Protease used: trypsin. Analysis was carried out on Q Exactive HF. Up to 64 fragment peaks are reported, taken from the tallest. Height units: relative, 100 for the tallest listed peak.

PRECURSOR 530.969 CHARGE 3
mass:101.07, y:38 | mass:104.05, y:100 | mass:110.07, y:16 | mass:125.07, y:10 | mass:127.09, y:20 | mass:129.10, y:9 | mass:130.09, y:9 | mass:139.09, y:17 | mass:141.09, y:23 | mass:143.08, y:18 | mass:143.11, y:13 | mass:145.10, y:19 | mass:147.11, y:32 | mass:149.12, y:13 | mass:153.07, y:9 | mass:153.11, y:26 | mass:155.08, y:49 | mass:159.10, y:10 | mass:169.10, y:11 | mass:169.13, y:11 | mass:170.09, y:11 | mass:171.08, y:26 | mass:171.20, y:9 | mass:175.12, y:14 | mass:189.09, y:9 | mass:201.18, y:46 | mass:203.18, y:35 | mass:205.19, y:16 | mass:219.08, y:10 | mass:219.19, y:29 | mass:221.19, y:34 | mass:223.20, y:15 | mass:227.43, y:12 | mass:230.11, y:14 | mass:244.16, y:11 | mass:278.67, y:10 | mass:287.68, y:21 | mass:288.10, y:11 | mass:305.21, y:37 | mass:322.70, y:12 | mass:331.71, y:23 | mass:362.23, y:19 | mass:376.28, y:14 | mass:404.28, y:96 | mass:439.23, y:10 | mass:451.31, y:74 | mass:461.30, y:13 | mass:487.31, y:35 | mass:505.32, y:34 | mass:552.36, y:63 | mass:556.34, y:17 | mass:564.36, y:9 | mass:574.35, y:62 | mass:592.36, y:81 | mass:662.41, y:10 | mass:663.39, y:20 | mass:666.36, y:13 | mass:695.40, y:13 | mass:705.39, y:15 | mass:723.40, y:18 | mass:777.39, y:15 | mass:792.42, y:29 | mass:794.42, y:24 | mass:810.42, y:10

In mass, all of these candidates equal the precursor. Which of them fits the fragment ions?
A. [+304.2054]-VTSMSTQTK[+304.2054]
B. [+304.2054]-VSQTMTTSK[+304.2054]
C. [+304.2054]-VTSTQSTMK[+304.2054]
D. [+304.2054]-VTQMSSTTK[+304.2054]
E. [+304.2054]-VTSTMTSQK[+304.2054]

Best fit: A
b and y ion matches: 7 for A, 2 for B, 4 for C, 4 for D and 4 for E.

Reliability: almost certain, 99%
Fragment ions: 101.07 is Imm-Q, 104.05 is Imm-M, 219.08 is internal-SM, 305.21 is whole tag, 331.71 is y3-H2O²⁺, 376.28 is a1, 404.28 is b1, 451.31 is y1, 487.31 is b2-H2O, 505.32 is b2, 552.36 is y2, 564.36 is a3, 574.35 is b3-H2O, 592.36 is b3, 662.41 is y3-H2O, 663.39 is y3-NH3, 695.40 is a4, 705.39 is b4-H2O, 723.40 is b4, 792.42 is b5-H2O, 810.42 is b5